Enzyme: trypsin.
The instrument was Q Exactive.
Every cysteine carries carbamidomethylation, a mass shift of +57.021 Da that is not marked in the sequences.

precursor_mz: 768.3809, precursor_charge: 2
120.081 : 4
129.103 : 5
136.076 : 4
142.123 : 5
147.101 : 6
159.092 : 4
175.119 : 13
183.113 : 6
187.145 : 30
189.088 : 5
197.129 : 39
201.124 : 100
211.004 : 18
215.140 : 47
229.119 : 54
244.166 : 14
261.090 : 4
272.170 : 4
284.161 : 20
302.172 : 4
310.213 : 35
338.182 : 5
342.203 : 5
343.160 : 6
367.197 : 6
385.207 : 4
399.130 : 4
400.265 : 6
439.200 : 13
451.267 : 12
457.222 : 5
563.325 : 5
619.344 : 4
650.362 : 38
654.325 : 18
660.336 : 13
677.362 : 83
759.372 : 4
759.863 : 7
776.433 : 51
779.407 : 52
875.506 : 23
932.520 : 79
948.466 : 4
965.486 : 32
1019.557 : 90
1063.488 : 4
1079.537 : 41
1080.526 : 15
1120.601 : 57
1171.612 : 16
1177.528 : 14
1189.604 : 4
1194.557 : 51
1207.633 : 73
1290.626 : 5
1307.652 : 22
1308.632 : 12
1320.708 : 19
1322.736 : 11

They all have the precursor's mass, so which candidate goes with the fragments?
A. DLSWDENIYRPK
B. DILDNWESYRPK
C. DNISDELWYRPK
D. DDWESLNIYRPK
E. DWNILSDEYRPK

B, that is, DILDNWESYRPK.

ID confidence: secure, 99%
Assigned peaks: [(129.10, "y1-18"), (136.08, "immonium Y"), (159.09, "immonium W"), (201.12, "a2"), (229.12, "b2"), (244.17, "y2"), (342.20, "b3"), (343.16, "internal LDN"), (400.27, "y3"), (563.33, "y4"), (650.36, "y5"), (654.33, "y10(2+)"), (759.37, "p-18(2+)"), (759.86, "p-17(2+)"), (779.41, "y6"), (948.47, "y7-17"), (965.49, "y7"), (1079.54, "y8"), (1177.53, "y9-17"), (1194.56, "y9"), (1290.63, "y10-17"), (1307.65, "y10")]
Another precursor seems to contribute: ITLSTSGVVPEIYR [z=2] - y1 175.12, b2 215.14, y2 338.18, y3 451.27, y5 677.36, y6 776.43, y7 875.51, y8 932.52, y9 1019.56, y10 1120.60, y11 1207.63